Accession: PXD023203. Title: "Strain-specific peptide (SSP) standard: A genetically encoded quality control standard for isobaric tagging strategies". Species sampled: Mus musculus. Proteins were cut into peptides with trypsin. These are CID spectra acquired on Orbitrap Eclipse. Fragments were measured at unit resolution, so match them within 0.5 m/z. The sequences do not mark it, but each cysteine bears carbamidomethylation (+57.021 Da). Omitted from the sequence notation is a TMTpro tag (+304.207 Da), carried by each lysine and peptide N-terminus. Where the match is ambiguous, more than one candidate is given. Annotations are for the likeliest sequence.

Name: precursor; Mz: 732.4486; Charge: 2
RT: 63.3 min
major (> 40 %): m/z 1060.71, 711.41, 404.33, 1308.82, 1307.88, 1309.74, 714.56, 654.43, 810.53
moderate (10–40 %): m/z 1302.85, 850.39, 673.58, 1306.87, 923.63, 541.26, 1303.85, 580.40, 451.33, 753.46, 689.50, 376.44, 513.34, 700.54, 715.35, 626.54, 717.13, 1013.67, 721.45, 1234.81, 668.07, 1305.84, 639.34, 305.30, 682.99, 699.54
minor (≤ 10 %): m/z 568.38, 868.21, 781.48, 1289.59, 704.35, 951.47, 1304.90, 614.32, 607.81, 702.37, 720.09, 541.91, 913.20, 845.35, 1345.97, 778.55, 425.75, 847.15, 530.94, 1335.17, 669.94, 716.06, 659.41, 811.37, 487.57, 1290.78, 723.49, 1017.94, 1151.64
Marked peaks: 451.33 = y_1; 580.40 = y_2; 711.41 = y_3; 810.53 = y_4; 923.63 = y_5; 1060.71 = y_6; 530.94 = y_6^2; 404.33 = b_1; 541.26 = b_2; 654.43 = b_3; 753.46 = b_4; 1013.67 = b_6; 376.44 = a_1; 513.34 = a_2; 626.54 = a_3; 723.49 = precursor-H2O^2; 811.37 = y_4 M+1
Sequence: VHLVMEK
Posterior probability: 99%
Molecular formula: C54[13C]14H116N12[15N]4O16S; Calculated monoisotopic mass: 1462.8827 Da; Error: -0.0 ppm; Matched intensity: 43%; Bond coverage: 6 of 6; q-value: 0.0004; Protein match: Phytanoyl-CoA dioxygenase, peroxisomal (Phyh, O35386); Neutral mass: 1462.883 Da; Order taken from the database: none